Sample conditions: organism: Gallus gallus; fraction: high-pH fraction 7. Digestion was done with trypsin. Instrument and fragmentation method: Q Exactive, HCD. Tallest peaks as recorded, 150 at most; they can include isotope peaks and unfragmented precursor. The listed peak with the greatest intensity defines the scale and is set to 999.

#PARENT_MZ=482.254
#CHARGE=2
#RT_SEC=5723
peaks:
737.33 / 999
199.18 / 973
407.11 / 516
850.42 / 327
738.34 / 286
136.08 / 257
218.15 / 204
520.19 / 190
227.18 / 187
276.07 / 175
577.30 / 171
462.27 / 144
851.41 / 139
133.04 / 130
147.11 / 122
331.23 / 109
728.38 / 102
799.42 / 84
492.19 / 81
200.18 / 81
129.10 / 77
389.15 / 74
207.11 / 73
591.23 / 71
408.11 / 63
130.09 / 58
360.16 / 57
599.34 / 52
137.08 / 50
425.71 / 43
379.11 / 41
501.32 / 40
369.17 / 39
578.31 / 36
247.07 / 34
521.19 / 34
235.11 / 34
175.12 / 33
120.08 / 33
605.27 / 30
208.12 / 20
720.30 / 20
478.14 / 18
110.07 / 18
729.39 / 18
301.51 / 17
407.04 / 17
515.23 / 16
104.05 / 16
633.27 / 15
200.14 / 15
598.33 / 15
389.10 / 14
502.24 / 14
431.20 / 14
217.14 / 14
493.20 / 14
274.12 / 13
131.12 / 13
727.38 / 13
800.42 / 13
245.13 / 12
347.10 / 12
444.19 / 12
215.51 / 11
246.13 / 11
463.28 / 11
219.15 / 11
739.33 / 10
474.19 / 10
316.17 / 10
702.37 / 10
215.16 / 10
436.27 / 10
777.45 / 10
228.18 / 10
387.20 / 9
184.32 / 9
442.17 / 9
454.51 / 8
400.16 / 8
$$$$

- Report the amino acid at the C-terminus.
  The residue is lysine (K).

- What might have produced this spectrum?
  LLC[Carbamidomethyl]DMIAK
Match probability: 0.99
Alternatives: none

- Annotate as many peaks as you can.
    737.33 y_6
  199.18 a_2
  407.11 C[Carbamidomethyl]DM internal
  850.42 y_7
  738.34 y_6 13C
  218.15 y_2
  520.19 LC[Carbamidomethyl]DM internal
  227.18 b_2
  276.07 C[Carbamidomethyl]D internal
  577.30 y_5
  462.27 y_4
  851.41 y_7 13C
  133.04 imm(C(cam))
  147.11 y_1
  331.23 y_3
  200.18 a_2 13C
  129.10 y_1-H2O
  389.15 LC[Carbamidomethyl]D internal
  408.11 C[Carbamidomethyl]DM internal 13C
  130.09 y_1-NH3
  360.16 DMI internal
  425.71 y_7^2
  578.31 y_5 13C
  247.07 DM internal
  521.19 LC[Carbamidomethyl]DM internal 13C
  720.30 y_6-NH3
  104.05 imm(M)
  633.27 b_5
  200.14 y_2-H2O
  502.24 b_4
  431.20 DMIA internal
  217.14 MI-CO internal
  274.12 LC[Carbamidomethyl] internal
  245.13 MI internal
  246.13 LC[Carbamidomethyl]-CO internal
  463.28 y_4 13C
  219.15 y_2 13C
  316.17 MIA internal
  228.18 b_2 13C
  387.20 b_3

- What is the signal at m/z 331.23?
  The peak at m/z 331.23 comes from y_3, that is, the last 3 residues (IAK), charge 1+.

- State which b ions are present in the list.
  b2, b3, b4 and b5.